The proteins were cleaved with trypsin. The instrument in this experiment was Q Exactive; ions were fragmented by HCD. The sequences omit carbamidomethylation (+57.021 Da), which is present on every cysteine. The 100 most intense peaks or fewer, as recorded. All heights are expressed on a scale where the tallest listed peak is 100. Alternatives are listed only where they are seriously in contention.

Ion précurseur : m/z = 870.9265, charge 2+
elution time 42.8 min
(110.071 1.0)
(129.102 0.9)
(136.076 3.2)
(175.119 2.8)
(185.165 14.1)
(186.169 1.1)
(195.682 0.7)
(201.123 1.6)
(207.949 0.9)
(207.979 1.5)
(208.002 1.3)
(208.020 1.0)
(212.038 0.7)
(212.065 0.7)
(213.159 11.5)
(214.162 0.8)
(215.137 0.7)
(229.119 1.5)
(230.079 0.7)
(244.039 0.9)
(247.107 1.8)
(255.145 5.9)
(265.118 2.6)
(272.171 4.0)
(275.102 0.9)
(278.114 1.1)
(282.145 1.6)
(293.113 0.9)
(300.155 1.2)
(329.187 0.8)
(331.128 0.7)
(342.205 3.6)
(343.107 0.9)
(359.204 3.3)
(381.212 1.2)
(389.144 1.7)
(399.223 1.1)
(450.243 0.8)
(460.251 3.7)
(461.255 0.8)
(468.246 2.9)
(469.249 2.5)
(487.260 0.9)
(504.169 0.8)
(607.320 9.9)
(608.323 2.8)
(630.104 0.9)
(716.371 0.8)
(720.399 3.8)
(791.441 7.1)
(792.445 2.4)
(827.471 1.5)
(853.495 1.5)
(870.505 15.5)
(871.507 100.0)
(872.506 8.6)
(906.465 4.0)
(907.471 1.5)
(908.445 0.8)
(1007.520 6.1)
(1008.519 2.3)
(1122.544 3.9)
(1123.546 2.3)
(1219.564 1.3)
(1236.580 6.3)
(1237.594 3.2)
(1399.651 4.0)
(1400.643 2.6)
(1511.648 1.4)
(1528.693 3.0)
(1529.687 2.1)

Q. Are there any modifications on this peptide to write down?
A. No, there is none to report.

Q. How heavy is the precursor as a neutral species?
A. Taking the proton mass 1.00728 off the m/z and then multiplying by 2 gives 1739.838 Da.

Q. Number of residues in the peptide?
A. 15 amino acid residues.

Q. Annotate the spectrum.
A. 175.119 (y1); 272.171 (y2); 359.204 (y3); 460.251 (y4); 607.320 (y5); 720.399 (y6); 791.441 (y7); 906.465 (y8); 1007.520 (y9); 1122.544 (y10); 1236.580 (y11); 1399.651 (y12); 1528.693 (y13); 213.159 (b2); 342.205 (b3); 255.145 (y2-NH3); 1219.564 (y11-NH3); 487.260 (b4-H2O); 185.165 (a2); 201.123 (internal VE-CO); 229.119 (internal VE); 230.079 (internal ND); 265.118 (internal EY-CO); 275.102 (internal EY-H2O); 278.114 (internal YN); 293.113 (internal EY); 300.155 (internal DAI); 136.076 (Y immonium); 186.169 (a2 isotope); 214.162 (b2 isotope); 461.255 (y4 isotope); 608.323 (y5 isotope); 792.445 (y7 isotope); 907.471 (y8 isotope); 1008.519 (y9 isotope); 1123.546 (y10 isotope); 1237.594 (y11 isotope); 1400.643 (y12 isotope); 1529.687 (y13 isotope)

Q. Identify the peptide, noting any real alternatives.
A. LVEYNDTDAIFTSPR
Confidence: 99%

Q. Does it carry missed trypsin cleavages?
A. Missed sites: 0.

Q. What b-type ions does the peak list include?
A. b2 and b3.